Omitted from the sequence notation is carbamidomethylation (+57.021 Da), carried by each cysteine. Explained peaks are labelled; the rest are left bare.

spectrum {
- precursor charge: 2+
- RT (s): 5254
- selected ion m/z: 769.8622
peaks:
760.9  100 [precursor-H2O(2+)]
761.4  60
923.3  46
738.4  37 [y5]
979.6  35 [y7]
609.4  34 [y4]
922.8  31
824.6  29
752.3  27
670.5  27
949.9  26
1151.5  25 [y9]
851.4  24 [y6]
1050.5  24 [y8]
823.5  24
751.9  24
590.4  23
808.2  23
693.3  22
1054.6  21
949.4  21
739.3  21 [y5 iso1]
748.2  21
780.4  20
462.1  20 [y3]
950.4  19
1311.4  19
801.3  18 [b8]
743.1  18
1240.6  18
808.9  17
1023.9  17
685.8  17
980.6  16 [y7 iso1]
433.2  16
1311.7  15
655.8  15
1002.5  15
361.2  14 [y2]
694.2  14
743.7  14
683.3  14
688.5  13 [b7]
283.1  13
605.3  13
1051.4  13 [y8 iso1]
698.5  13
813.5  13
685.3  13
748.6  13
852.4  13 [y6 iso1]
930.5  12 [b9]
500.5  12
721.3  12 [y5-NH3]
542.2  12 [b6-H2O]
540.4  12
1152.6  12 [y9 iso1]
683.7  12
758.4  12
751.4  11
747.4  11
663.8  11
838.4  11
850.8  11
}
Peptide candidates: {"SDGQTAQLEFTWR": "high"}
PTMs: none
Precursor mass error: -4.1 ppm
Explained intensity: 35%
Species: Prymnesium parvum
Precursor neutral mass: 1537.710 Da
Order not shown by the fragments: S1-Q4, W12-R13

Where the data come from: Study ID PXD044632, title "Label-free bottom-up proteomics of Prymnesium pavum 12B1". organism=Prymnesium parvum. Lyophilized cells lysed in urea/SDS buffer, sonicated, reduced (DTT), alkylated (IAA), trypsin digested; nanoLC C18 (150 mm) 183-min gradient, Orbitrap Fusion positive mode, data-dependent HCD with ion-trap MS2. Sample conditions: strain: 12B1; material: lyophilized cell pellet; extract: tryptic peptides (urea/SDS lysate). Digestion enzyme: trypsin. MS/MS on Orbitrap Fusion, fragmentation by CID. Low-resolution MS/MS; allow 0.5 m/z on fragment masses.